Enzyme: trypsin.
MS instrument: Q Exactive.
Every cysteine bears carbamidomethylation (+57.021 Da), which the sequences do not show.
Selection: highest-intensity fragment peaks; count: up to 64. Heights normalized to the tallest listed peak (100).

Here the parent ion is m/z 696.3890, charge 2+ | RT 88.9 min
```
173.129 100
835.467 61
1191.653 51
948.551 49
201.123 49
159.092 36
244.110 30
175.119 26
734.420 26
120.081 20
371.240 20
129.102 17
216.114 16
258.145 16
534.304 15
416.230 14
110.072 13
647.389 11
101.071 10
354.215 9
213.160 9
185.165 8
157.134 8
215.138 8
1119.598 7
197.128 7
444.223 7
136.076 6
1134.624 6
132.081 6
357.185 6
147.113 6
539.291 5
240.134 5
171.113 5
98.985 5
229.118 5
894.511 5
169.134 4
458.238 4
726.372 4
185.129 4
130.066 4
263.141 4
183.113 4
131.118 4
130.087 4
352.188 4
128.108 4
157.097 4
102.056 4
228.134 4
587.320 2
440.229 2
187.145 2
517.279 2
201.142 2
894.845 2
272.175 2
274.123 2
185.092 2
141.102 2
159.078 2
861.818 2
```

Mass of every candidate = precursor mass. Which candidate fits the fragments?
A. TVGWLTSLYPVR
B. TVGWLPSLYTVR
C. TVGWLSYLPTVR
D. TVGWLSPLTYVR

Best fit: A

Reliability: very strong, 99%
Fragment matches: y1 at 175.119; y3 at 371.240; y4 at 534.304; y5 at 647.389; y6 at 734.420; y7 at 835.467; y8 at 948.551; y9 at 1134.624; y10 at 1191.653; b2 at 201.123; b3 at 258.145; b4 at 444.223; y3-NH3 at 354.215; y4-NH3 at 517.279; y10-H2O++ at 587.320; b2-H2O at 183.113; b3-H2O at 240.134; a2 at 173.129; a4 at 416.230; internal VG-CO at 129.102; internal VG at 157.097; internal PV-CO at 169.134; internal LT-CO at 187.145; internal PV at 197.128; internal LT at 215.138; internal GW-CO at 216.114; internal GW at 244.110; internal GWLT at 458.238; Y immonium at 136.076; W immonium at 159.092